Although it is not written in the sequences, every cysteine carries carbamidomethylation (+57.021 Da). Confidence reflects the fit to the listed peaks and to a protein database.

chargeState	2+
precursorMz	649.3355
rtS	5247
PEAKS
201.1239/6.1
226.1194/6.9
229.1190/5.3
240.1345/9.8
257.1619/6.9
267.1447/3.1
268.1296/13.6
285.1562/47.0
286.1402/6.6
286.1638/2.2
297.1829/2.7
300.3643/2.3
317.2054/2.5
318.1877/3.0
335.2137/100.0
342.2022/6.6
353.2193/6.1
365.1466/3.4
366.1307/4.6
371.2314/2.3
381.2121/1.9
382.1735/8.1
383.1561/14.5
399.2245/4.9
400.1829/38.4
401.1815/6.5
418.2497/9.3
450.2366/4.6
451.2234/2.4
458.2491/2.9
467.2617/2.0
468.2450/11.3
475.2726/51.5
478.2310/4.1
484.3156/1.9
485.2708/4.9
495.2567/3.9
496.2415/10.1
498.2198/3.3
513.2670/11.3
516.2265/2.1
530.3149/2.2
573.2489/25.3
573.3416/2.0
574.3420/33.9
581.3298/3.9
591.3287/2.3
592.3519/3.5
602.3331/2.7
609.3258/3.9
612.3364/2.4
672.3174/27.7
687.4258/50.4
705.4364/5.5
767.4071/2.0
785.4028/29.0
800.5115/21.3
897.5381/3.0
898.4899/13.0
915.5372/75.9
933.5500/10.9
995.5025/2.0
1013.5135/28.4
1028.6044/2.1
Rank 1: NGIDILVGT[+79.9663]PGR[+6.0201]
ID confidence: 99%
Theoretical neutral mass: 1296.6534 Da
Error: +2.3 ppm
Intensity explained: 85%
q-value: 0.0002
Order not fixed by the main ion series: N1-I3, P10-R12
Annotated peaks:
201.1239: internal ID-CO
229.1190: internal ID
257.1619: a3
267.1447: b3-H2O
268.1296: b3-NH3
285.1562: b3
286.1402: internal GID
317.2054: y3-H2O
318.1877: y3-NH3
335.2137: y3
342.2022: internal IDI
382.1735: b4-H2O
383.1561: b4-NH3
399.2245: internal GIDI
400.1829: b4
418.2497: y4-H3PO4
475.2726: y5-H3PO4
485.2708: a5
495.2567: b5-H2O
496.2415: b5-NH3
498.2198: y4-H2O
513.2670: b5
516.2265: y4
573.2489: y5
574.3420: y6-H3PO4
609.3258: b6-NH3
672.3174: y6
687.4258: y7-H3PO4
785.4028: y7
800.5115: y8-H3PO4
898.4899: y8
915.5372: y9-H3PO4
995.5025: y9-H2O
1013.5135: y9

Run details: Sample from Homo sapiens. Sample details: strain: Jurkat (CD22BBz CAR clone) co-incubated with NALM6; material: cells; time: 15 min co-incubation; extract: phosphopeptides (TiO2 and Fe-NTA enrichment); fraction: high pH fraction 6. Proteins were cut into peptides with trypsin. The peptide ions were fragmented by HCD; the mass spectrometer was Q Exactive HF-X.